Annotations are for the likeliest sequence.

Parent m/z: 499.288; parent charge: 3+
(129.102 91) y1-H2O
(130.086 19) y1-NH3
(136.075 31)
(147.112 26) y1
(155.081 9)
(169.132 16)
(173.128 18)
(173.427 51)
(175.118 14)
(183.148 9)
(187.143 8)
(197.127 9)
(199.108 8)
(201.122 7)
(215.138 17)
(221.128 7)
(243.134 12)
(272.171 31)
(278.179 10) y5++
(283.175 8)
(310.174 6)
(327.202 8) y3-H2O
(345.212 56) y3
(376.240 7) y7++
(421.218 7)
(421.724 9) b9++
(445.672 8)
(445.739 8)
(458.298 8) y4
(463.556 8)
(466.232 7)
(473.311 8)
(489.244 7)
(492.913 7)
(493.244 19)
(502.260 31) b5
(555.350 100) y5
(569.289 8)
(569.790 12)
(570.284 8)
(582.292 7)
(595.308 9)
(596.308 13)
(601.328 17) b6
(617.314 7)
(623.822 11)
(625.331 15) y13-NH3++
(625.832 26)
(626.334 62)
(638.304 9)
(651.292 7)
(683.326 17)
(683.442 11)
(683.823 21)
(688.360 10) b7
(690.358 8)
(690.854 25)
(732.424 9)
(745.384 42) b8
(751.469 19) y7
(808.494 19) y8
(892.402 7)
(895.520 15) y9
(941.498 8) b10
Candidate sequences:
- KTGSQVSGPVPLPTK, confident, 99%
Modifications: none
Monoisotopic mass: 1494.8406 Da
Explained intensity: 45%
Bond coverage: 9 of 14
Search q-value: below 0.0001
Measured neutral mass: 1494.842 Da
Order taken from the database: K1-Q5, P13-T14

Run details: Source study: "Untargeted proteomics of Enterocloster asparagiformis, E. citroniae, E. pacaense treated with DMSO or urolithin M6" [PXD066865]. Sample conditions: material: cell lysate; treatment: vehicle (DMSO); time: 4 h. The digestion used trypsin. Measured on Orbitrap Fusion.